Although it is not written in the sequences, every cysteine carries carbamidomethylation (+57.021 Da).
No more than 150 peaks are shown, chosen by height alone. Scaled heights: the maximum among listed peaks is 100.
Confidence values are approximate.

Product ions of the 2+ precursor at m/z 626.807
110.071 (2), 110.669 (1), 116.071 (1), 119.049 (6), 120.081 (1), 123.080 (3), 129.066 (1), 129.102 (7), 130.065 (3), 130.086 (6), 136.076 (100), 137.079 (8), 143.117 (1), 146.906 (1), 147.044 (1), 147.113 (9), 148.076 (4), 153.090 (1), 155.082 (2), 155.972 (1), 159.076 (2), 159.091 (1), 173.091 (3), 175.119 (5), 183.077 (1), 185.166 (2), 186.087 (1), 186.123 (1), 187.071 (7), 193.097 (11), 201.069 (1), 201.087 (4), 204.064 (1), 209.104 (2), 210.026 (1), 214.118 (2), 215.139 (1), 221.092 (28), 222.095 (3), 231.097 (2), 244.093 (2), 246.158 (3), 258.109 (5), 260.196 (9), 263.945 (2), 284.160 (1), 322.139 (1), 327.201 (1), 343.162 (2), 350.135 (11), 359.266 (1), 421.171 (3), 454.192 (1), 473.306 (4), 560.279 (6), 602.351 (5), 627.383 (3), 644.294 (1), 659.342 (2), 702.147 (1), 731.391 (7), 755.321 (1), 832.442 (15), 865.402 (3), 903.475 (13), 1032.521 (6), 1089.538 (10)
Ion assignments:
* 129.102 = y1-H2O+
* 130.086 = y1-NH3+
* 136.076 = Imm-Y
* 137.079 = Imm-Y M+1
* 147.113 = y1+
* 155.082 = AT-H2O internal
* 159.076 = GE-CO internal
* 173.091 = AT internal
* 183.077 = EA-H2O internal
* 186.123 = NV-CO internal
* 187.071 = GE internal
* 193.097 = a2+
* 201.087 = EA internal
* 214.118 = NV internal
* 221.092 = b2+
* 222.095 = b2+ M+1
* 231.097 = TE internal
* 244.093 = EN internal
* 258.109 = GEA internal
* 260.196 = y2+
* 322.139 = a3+
* 327.201 = NVL internal
* 343.162 = ENV internal
* 350.135 = b3+
* 359.266 = y3+
* 421.171 = b4+
* 473.306 = y4+
* 602.351 = y5+
* 731.391 = y6+
* 832.442 = y7+
* 903.475 = y8+
* 1032.521 = y9+
* 1089.538 = y10+
Candidate sequences:
* YGEATEENVLK (0.99)
PTMs: none
Theoretical neutral mass: 1251.5983 Da
Intensity explained: 82%
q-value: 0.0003
From protein: DUF403 domain-containing protein (Synpcc7942_1033, Q31PF6)
Location: 61-71
Taxon: Synechococcus elongatus
Neutral mass: 1251.599 Da
Residues the ladder does not order: none

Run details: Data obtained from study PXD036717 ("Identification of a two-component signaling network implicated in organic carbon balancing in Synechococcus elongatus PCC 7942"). The sample was taken from Synechococcus elongatus PCC 7942 = FACHB-805. Experimental condition: strain: PCC 7942; material: cells; genotype: sucrose export strain (CscB-SPS); extract: streptavidin-enriched biotinylated proteins; comparison: RpaA-APEX2 bait versus parent strain without fusion. The peptides result from digestion with trypsin. Mass spectrometer used: Q Exactive. Charge deconvolution was applied to those fragments whose charge was readable.